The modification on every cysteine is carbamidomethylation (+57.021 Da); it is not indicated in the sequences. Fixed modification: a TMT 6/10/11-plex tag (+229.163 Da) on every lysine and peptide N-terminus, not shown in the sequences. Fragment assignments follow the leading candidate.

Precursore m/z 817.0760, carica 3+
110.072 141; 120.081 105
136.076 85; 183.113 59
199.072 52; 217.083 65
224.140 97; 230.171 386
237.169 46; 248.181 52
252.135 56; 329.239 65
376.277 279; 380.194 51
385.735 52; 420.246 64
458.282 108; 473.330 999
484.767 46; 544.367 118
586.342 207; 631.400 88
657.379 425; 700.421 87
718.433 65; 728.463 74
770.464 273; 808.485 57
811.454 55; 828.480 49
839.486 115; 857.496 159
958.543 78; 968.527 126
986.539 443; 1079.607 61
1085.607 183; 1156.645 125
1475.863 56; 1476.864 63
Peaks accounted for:
376.277	y1
473.330	y2
237.169	y2 2+
544.367	y3
631.400	y4
718.433	y5
329.239	b1
458.282	b2
586.342	b3
657.379	b4
770.464	b5
857.496	b6
986.539	b7
1085.607	b8
1156.645	b9
700.421	y5-H2O
828.480	y6-H2O
839.486	b6-H2O
968.527	b7-H2O
958.543	a7
199.072	int. SE-H2O
217.083	int. SE
230.171	intact tag
What it could be: {"VEQALSEVAS(ph)S(ph)LQSSAPK": "40%", "VEQALSEVASS(ph)LQS(ph)SAPK": "30%", "VEQALSEVAS(ph)SLQS(ph)SAPK": "20%"}
The peaks do not settle the modification site.
Observed mass: 2448.206 Da

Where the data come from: Derived from Mus musculus. Recorded for this sample: strain: C57BL/6J; material: pancreatic islets.